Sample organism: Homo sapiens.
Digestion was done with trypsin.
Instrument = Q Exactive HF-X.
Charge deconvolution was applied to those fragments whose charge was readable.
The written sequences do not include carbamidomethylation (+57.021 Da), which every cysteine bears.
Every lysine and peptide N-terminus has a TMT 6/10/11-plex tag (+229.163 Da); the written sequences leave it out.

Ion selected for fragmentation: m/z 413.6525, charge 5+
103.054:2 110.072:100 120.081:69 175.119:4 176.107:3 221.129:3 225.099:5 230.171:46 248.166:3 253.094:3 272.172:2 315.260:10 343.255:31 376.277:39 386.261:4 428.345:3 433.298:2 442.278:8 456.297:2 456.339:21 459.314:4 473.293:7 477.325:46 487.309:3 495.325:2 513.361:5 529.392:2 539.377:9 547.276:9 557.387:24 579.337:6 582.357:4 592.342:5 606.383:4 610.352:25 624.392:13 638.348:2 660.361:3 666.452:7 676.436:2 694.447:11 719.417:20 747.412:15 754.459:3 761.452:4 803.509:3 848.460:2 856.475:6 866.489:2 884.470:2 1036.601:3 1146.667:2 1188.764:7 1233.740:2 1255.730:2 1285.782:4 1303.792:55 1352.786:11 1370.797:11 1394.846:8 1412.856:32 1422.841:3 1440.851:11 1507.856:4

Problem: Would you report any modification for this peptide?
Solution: Modifications to report: none.

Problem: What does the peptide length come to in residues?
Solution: It contains 11 residues.

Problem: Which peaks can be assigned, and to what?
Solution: y1 +K 376.277 | y2 +T 477.325 | y3 +F 624.392 | y4 +H 761.452 | y6 +KD 1233.740 | y7 +H 1370.797 | y8 +H 1507.856 | b1 +L 343.255 | b2 +L 456.339 | b3 +T 557.387 | b4 +H 694.447 | b6 +HK 1188.764 | b7 +D 1303.792 | b8 +H 1440.851 | y2-H2O 459.314 | y3-H2O 606.383 | y7-H2O 1352.786 | b3-H2O 539.377 | b4-H2O 676.436 | b7-H2O 1285.782 | b8-H2O 1422.841 | a1 315.260 | a2 428.345 | a3 529.392 | a4 666.452 | a8 1412.856 | internal-DH-CO 225.099 | internal-DH 253.094 | internal-KD 473.293 | internal-HK 495.325 | internal-HKD 610.352 | internal-HHKD 747.412 | H immonium 110.072 | F immonium 120.081 | cleaved tag 230.171

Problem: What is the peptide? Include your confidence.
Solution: LLTHHKDHFTK [0.99]

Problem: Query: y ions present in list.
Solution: y1, y2, y3, y4, y6, y7 and y8.

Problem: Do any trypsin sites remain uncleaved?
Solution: 1 in total, after K6.

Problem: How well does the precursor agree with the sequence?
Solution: The calculated m/z is 413.6522, so the error is +0.6 ppm.